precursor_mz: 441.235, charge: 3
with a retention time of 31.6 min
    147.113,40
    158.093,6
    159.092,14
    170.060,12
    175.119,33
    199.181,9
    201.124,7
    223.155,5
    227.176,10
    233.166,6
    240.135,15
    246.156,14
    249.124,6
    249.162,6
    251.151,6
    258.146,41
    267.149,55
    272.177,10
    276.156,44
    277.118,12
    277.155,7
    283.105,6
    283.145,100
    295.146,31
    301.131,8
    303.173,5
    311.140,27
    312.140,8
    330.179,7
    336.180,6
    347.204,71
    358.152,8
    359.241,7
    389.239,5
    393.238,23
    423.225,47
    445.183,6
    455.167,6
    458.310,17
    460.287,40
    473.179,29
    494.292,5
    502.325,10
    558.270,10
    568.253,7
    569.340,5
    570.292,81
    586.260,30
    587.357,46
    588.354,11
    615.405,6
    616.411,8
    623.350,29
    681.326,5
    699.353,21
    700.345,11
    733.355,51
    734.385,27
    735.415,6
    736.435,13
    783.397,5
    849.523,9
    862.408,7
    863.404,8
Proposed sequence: N[Deamidated]GYHILYLTAR
Confidence: confident
Modified residues: deamidation on N1; Molecular formula: C61H92N16O17; Calculated mass: 1320.6826 Da; Backbone bonds with an ion: 7 of 10; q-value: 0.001
Labelled peaks: 158.093 [y1-NH3], 175.119 [y1], 246.156 [y2], 303.173 [y5-H2O++], 330.179 [y3-NH3], 347.204 [y3], 358.152 [int. GYH], 445.183 [a4], 455.167 [b4-H2O], 460.287 [y4], 473.179 [b4], 558.270 [a5], 568.253 [b5-H2O], 586.260 [b5], 623.350 [y5], 699.353 [b6], 736.435 [y6], 849.523 [y7], 862.408 [b7]

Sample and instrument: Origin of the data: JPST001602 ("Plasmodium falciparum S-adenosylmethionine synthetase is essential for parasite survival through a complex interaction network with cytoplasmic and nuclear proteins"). Sample details: organism: Plasmodium falciparum; strain: NF54; extract: streptavidin pull-down of biotinylated proteins; method: nanoLC-MS/MS Orbitrap Exploris 480 DDA positive mode. Proteolytic enzyme: trypsin. Note that fragmentation was by HCD.